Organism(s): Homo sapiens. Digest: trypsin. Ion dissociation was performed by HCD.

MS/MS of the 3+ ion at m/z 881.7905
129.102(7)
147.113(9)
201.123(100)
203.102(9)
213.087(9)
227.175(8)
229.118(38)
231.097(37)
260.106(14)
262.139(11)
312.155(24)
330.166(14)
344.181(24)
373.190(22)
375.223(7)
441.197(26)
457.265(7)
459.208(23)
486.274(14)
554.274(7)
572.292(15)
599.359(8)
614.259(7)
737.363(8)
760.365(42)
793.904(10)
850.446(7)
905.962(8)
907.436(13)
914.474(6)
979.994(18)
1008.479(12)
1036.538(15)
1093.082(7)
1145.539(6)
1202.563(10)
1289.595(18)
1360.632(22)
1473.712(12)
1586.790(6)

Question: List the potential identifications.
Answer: DITELLMQLLLASGHTFPC[Carbamidomethyl]QLDK
Certainty: 99%

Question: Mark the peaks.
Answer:
  129.10 y1-H2O+
  147.11 y1+
  201.12 a2+
  203.10 internal TE-CO
  213.09 internal TE-H2O
  227.18 internal LL
  229.12 b2+
  231.10 internal TE
  260.11 internal MQ
  262.14 y2+
  312.16 b3-H2O+
  330.17 b3+
  344.18 internal ITE
  373.19 internal LMQ
  375.22 y3+
  441.20 b4-H2O+
  457.27 internal ITEL
  459.21 b4+
  486.27 internal LLMQ
  572.29 b5+
  614.26 internal PC[Carbamidomethyl]QLD
  737.36 y13++
  760.37 y6+
  793.90 y14++
  850.45 y15++
  905.96 y16-NH3++
  907.44 y7+
  914.47 y16++
  979.99 y17++
  1008.48 y8+
  1036.54 y18++
  1093.08 y19++
  1145.54 y9+
  1202.56 y10+
  1289.60 y11+
  1360.63 y12+
  1473.71 y13+
  1586.79 y14+